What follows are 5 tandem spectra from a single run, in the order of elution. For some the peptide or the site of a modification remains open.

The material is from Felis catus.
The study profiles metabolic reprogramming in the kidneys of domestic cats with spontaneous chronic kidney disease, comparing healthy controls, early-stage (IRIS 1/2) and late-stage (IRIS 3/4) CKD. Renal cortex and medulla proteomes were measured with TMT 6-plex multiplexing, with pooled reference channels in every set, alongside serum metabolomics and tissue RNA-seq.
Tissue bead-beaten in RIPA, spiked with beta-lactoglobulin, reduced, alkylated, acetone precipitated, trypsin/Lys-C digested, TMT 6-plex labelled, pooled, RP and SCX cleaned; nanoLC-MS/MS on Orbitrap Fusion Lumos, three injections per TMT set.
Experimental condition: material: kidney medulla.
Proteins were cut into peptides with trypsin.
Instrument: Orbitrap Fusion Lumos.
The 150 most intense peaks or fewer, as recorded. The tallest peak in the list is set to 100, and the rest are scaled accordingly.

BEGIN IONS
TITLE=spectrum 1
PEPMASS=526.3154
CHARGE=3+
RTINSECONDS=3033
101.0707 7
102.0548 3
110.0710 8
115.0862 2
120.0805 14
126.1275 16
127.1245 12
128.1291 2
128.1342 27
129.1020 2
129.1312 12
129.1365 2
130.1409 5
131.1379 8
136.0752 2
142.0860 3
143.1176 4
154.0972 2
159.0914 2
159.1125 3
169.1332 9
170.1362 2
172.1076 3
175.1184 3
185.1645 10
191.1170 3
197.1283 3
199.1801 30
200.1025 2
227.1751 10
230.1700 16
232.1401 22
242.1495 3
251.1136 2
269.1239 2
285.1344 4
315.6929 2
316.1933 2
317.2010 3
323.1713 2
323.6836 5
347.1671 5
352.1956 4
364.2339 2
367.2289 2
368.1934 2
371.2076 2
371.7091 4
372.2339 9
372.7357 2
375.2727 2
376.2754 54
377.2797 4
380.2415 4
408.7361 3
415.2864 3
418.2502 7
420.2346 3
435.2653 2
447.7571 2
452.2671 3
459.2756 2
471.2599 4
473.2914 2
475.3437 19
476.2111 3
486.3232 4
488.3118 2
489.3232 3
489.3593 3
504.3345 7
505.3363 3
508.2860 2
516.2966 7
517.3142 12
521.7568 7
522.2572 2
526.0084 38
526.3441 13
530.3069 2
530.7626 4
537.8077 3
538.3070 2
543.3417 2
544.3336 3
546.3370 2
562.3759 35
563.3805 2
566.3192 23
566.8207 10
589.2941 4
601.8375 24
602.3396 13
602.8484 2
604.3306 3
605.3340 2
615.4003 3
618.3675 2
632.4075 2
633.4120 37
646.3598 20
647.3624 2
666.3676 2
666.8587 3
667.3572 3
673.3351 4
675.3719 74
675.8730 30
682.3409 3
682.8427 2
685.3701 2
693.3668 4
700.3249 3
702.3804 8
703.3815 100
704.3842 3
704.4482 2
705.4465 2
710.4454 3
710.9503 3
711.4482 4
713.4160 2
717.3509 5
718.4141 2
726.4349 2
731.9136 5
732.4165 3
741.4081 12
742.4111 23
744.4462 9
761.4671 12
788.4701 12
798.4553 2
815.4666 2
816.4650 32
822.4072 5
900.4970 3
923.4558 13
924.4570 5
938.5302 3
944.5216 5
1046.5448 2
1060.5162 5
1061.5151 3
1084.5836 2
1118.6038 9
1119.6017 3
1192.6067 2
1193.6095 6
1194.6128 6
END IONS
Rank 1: [TMT6plex]-SLSGELREVK[TMT6plex] via the M+1 peak
Confidence in the match: fairly confident, 90%
Taxon: Felis catus
Observed mass: 1575.924 Da (M+1 peak)
Explained peaks: 376.28 [y_1], 475.34 [y_2], 317.20 [b_1], 517.31 [b_3], 703.38 [b_5], 816.47 [b_6], 372.23 [y_4-NH3²⁺], 685.37 [b_5-H2O], 798.46 [b_6-H2O], 1084.58 [b_8-NH3], 489.32 [a_3], 788.47 [a_6], 102.05 [Imm-E], 230.17 [cleaved tag], 126.13 [tag reporter], 127.12 [tag reporter], 128.13 [tag reporter], 128.13 [tag reporter], 129.13 [tag reporter], 129.14 [tag reporter], 130.14 [tag reporter], 131.14 [tag reporter], 372.74 [y_4-NH3²⁺ isotope], 377.28 [y_1 isotope], 704.38 [b_5 isotope]

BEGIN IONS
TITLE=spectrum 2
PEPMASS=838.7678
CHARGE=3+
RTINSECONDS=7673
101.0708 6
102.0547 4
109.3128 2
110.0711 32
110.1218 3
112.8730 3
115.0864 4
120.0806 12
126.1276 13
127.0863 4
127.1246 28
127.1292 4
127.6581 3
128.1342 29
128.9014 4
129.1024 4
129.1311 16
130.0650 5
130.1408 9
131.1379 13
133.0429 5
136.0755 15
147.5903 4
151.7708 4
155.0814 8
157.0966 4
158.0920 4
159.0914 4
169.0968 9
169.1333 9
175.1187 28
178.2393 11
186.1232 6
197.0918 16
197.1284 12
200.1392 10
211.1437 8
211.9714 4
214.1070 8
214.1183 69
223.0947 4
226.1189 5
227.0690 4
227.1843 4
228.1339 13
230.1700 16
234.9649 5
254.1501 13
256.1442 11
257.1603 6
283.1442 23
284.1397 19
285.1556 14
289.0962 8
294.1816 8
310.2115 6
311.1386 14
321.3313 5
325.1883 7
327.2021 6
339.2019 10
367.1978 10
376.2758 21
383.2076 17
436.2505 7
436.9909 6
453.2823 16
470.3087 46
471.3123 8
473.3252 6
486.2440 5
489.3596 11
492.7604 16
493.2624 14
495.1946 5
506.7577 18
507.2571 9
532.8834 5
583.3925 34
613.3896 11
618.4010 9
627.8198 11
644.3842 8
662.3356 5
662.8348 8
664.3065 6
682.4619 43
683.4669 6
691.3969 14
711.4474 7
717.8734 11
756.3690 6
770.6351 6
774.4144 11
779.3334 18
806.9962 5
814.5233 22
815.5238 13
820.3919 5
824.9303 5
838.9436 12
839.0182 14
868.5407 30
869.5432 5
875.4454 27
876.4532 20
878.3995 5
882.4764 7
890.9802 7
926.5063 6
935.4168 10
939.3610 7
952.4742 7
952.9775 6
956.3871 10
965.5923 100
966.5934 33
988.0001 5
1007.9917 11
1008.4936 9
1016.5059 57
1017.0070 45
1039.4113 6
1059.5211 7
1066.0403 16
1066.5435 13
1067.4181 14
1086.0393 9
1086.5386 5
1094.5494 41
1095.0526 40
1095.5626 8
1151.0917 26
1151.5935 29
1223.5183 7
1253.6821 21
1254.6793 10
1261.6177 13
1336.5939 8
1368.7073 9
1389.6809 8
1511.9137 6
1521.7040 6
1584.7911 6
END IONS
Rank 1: VNLGVGAYRTDDC[Carbamidomethyl]QPWVLPVVR
Confidence in the match: confident, 99%
Taxon: Felis catus
Observed mass: 2513.282 Da
Explained peaks: 175.12 [y_1], 470.31 [y_4], 583.39 [y_5], 682.46 [y_6], 868.54 [y_7], 965.59 [y_8], 1253.68 [y_10], 1368.71 [y_11], 1584.79 [y_13], 952.47 [y_15²⁺], 988.00 [y_16²⁺], 1016.51 [y_17²⁺], 1066.04 [y_18²⁺], 1094.55 [y_19²⁺], 1151.09 [y_20²⁺], 214.12 [b_2], 327.20 [b_3], 774.41 [b_8], 1261.62 [b_12], 158.09 [y_1-NH3], 257.16 [y_2-NH3], 453.28 [y_4-NH3], 1007.99 [y_17-NH3²⁺], 1086.04 [y_19-NH3²⁺], 197.09 [b_2-NH3], 367.20 [b_4-NH3], 186.12 [a_2], 129.10 [int GV-CO], 157.10 [int GV], 169.13 [int PV-CO], 197.13 [int PV], 200.14 [int NL-CO], 211.14 [int LP], 226.12 [int QP], 228.13 [int NL], 256.14 [int PW-CO], 284.14 [int PW], 285.16 [int NLG], 289.10 [int C[Carbamidomethyl]Q], 310.21 [int VLP], 383.21 [int PWV], 101.07 [Imm-Q], 133.04 [Imm-C(cam)], 136.08 [Imm-Y], 159.09 [Imm-W], 126.13 [tag reporter], 127.12 [tag reporter], 127.13 [tag reporter], 128.13 [tag reporter], 129.13 [tag reporter], 130.14 [tag reporter], 131.14 [tag reporter], 471.31 [y_4 isotope], 683.47 [y_6 isotope], 869.54 [y_7 isotope], 952.98 [y_15²⁺ isotope], 966.59 [y_8 isotope], 1008.49 [y_17-NH3²⁺ isotope], 1017.01 [y_17²⁺ isotope], 1066.54 [y_18²⁺ isotope], 1086.54 [y_19-NH3²⁺ isotope], 1095.05 [y_19²⁺ isotope], 1095.56 [y_19²⁺ 2nd isotope], 1151.59 [y_20²⁺ isotope], 1254.68 [y_10 isotope]

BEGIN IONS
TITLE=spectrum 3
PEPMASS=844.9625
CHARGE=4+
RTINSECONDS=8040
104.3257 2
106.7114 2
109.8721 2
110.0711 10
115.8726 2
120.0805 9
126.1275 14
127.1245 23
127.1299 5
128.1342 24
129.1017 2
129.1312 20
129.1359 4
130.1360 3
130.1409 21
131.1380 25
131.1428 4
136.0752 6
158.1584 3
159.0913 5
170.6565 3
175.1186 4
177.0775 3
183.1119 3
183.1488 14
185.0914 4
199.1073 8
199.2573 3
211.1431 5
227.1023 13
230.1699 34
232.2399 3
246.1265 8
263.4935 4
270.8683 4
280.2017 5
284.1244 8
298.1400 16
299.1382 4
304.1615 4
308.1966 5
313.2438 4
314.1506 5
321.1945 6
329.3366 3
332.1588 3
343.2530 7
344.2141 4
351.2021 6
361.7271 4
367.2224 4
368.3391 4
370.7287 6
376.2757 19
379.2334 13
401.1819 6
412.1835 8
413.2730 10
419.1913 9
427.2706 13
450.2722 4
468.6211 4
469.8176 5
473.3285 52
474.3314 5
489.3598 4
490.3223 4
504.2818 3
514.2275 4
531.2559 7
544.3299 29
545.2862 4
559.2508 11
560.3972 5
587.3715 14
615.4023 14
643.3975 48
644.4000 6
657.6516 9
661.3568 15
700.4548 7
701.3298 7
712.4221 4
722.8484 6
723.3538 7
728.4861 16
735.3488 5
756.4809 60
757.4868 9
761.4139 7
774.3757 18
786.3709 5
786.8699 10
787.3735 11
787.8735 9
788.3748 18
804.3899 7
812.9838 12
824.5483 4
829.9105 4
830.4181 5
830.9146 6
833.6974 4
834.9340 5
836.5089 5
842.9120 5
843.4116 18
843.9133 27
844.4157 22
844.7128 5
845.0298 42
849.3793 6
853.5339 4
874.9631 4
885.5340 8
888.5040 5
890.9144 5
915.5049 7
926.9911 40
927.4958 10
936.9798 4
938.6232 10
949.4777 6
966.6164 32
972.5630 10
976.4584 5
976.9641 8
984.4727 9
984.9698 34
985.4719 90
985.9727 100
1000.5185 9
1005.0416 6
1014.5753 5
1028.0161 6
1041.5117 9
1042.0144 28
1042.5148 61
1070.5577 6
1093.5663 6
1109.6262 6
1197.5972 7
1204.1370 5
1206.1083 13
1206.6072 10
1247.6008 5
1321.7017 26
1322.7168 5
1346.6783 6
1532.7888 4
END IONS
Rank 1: K[TMT6plex]GEVLPLPEANFPSFSLPDHSNALNPK[TMT6plex]
Confidence in the match: confident, 99%
Taxon: Felis catus
Observed mass: 3375.821 Da
Explained peaks: 376.28 [y_1], 473.33 [y_2], 587.37 [y_3], 700.45 [y_4], 885.53 [y_6], 972.56 [y_7], 1109.63 [y_8], 1321.70 [y_10], 661.36 [y_10²⁺], 761.41 [y_12²⁺], 926.99 [y_15²⁺], 1000.52 [y_16²⁺], 1206.11 [y_20²⁺], 544.33 [b_3], 643.40 [b_4], 756.48 [b_5], 853.53 [b_6], 427.27 [b_6²⁺], 966.62 [b_7], 1197.60 [y_20-NH3²⁺], 836.51 [b_6-NH3], 615.40 [a_4], 728.49 [a_5], 938.62 [a_7], 298.14 [int PEA], 308.20 [int PLP], 314.15 [int FPS-H2O], 332.16 [int FPS], 412.18 [int PEAN], 419.19 [int PSFS], 559.25 [int PEANF], 110.07 [Imm-H], 120.08 [Imm-F], 230.17 [cleaved tag], 126.13 [tag reporter], 127.12 [tag reporter], 127.13 [tag reporter], 128.13 [tag reporter], 129.13 [tag reporter], 129.14 [tag reporter], 130.14 [tag reporter], 130.14 [tag reporter], 131.14 [tag reporter], 131.14 [tag reporter], 474.33 [y_2 isotope], 644.40 [b_4 isotope], 757.49 [b_5 isotope], 927.50 [y_15²⁺ isotope], 1206.61 [y_20²⁺ isotope]

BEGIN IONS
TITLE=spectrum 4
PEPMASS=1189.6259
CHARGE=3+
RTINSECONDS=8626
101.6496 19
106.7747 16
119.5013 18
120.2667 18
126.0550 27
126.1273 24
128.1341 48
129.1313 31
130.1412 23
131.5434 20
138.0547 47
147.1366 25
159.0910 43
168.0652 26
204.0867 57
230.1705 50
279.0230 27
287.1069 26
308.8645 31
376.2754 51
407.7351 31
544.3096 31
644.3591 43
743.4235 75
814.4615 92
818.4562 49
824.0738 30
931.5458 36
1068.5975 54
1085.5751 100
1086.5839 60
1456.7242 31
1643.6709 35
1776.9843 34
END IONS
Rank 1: [TMT6plex]-ASQAGVAVGDWVLSIDGENAGGLTHIEAQNK[TMT6plex] via the M+1 peak
Confidence in the match: fairly confident, 85%
Close rivals: another sequence or form - doubtful, 15%
Taxon: Felis catus
Observed mass: 3565.856 Da (M+1 peak)
Explained peaks: 376.28 [y_1], 818.46 [y_5], 931.55 [y_6], 1068.60 [y_7], 644.36 [b_5], 743.42 [b_6], 814.46 [b_7], 1085.58 [b_10], 159.09 [Imm-W], 230.17 [cleaved tag], 126.13 [tag reporter], 128.13 [tag reporter], 129.13 [tag reporter], 130.14 [tag reporter], 1086.58 [b_10 isotope]

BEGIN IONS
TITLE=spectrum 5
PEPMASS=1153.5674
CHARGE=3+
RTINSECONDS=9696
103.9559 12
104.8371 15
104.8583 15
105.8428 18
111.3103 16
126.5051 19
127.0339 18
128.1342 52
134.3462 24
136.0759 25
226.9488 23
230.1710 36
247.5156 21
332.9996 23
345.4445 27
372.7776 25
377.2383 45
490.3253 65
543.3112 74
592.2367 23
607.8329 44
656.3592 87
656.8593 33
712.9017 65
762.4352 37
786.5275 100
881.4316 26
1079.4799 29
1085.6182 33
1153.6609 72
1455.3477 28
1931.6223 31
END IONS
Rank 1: [TMT6plex]-RSVLLDGDEPLVYFYDDVTTMYEGFQR via the M+1 peak
Confidence in the match: tentative, 60%
Close rivals: another sequence or form - tentative, 40%
Observed mass: 3457.680 Da (M+1 peak)
Explained peaks: 1085.62 [b_8], 543.31 [b_8²⁺], 607.83 [b_9²⁺], 656.36 [b_10²⁺], 712.90 [b_11²⁺], 762.44 [b_12²⁺], 136.08 [Imm-Y], 230.17 [cleaved tag], 128.13 [tag reporter], 656.86 [b_10²⁺ isotope]